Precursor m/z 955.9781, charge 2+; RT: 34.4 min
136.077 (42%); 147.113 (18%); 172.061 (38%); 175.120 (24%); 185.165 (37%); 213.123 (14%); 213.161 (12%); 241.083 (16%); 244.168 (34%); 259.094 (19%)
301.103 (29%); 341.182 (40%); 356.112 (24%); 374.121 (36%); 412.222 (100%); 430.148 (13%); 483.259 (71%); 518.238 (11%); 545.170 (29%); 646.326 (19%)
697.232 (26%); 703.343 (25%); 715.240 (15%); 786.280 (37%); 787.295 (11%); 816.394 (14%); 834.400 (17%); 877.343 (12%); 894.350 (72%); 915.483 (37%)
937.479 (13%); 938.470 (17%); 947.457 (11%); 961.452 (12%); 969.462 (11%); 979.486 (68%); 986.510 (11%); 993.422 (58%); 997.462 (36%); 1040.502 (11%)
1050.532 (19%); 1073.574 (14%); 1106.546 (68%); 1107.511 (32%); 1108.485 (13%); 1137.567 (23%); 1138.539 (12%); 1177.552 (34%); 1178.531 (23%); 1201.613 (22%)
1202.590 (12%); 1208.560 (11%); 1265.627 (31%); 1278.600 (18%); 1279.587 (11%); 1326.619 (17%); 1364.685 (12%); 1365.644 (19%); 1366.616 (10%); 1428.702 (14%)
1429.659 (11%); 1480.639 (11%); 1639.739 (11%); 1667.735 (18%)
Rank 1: [Formyl]-ALQAAYGASAPSM[Oxidation]TSATLR
Reliability: 0.80
Other contenders: [Formyl]-ALQAAYGASAP[Oxidation]SMTSATLR (confidence 0.10)
Species: Homo sapiens
Neutral mass: 1909.942 Da
Fragment annotation for the leading candidate: 175.12 (y1+), 979.49 (y9+), 1050.53 (y10+), 1137.57 (y11+), 1265.63 (y13+), 1428.70 (y14+), 213.12 (b2+), 341.18 (b3+), 412.22 (b4+), 483.26 (b5+), 646.33 (b6+), 703.34 (b7+), 1364.69 (y14-CH4SO+), 947.46 (precursor-NH3++), 136.08 (immonium Y)

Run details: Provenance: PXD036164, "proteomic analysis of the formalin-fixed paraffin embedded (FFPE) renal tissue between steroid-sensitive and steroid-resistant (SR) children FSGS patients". The sample derives from Homo sapiens. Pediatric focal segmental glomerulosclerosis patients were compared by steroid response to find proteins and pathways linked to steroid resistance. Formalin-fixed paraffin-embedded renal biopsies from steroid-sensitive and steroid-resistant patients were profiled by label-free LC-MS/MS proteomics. FFPE sections deparaffinized (xylene, ethanol series), lysed/reduced/alkylated at 99°C, trypsin digested, C18 desalted; EASY-nLC 1200 C18 75 min gradient on Q Exactive HF-X, DDA, HCD. The sample: material: kidney biopsy, formalin-fixed paraffin-embedded; clinical group: focal segmental glomerulosclerosis (children). Enzyme: trypsin. Fragmentation method: HCD.